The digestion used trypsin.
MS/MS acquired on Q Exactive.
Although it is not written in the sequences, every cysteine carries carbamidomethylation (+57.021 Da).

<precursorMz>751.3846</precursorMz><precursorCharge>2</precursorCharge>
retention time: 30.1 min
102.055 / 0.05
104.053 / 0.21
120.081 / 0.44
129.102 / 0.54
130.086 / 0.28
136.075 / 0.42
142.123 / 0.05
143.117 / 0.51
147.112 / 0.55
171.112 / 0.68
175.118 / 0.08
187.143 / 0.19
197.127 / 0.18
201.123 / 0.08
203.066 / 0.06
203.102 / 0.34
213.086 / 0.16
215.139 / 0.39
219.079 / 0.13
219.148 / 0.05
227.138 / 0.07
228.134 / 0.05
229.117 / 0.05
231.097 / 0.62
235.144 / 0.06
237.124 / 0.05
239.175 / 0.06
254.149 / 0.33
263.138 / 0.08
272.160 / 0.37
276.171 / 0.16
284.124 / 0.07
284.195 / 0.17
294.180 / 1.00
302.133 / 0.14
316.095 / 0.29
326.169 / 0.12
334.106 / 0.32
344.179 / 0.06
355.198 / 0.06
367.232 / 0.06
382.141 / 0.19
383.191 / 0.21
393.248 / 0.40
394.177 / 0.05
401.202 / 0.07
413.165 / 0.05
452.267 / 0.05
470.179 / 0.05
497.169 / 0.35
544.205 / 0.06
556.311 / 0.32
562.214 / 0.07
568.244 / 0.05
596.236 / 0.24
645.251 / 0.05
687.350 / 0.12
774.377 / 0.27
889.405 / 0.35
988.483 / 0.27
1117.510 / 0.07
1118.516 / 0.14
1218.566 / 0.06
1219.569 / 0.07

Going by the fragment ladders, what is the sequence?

Taking the precursor at m/z 751.3846 with its charge of 2+, we get a neutral mass of 1500.755 Da.

With water plus a proton (19.018) as the starting point, the y ladder from the C-terminus reads:
y1 147.112: +128.094 = K
y2 294.180: +147.068 = F
y3 393.248: +99.068 = V
y4 556.311: +163.063 = Y
y5 687.350: +131.039 = M
y6 774.377: +87.027 = S
y7 889.405: +115.028 = D
y8 988.483: +99.078 = V
y9 1117.510: +129.027 = E
y10 1218.566: +101.056 = T
From: last y ion; to: whole peptide (MH+); difference: 283.20 = unidentified residues

Start at 1.007 (a proton) and follow the b series from the N-terminus:
b2 171.112: +170.105 = maybe A + V, or G + L/I; order not shown
b3 284.195: +113.083 = L/I

Result: <170.105>LTEVDSMYVFK, incomplete where a mass is shown. I and L are not distinguished.

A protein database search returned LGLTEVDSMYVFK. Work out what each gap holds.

LG accounts for the 170.105 gap (calc. 170.106).
The peptide's calculated mass is 1500.753 Da.

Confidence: confident, 99%
Identified fragments: imm E (102.055); imm M (104.053); imm F (120.081); y1-18 (129.102); y1-17 (130.086); imm Y (136.075); a2 (143.117); y1 (147.112); b2 (171.112); int. LT-28 (187.143); int. LT-18 (197.127); int. EV-28 (201.123); int. DS (203.066); int. TE-28 (203.102); int. TE-18 (213.086); int. LT (215.139); int. SM (219.079); int. EV (229.117); int. TE (231.097); int. YV-28 (235.144); int. GLT-18 (254.149); int. YV (263.138); int. GLT (272.160); y2-18 (276.171); int. VDS-18 (284.124); b3 (284.195); y2 (294.180); int. VDS (302.133); int. DSM-18 (316.095); int. LTE-18 (326.169); int. DSM (334.106); int. LTE (344.179); b4-18 (367.232); int. SMY (382.141); y3 (393.248); int. MYV (394.177); int. GLTE (401.202); int. DSMY (497.169); y4 (556.311); y5 (687.350); y6 (774.377); y7 (889.405); y8 (988.483); y9 (1117.510); y10 (1218.566); y10+i (1219.569)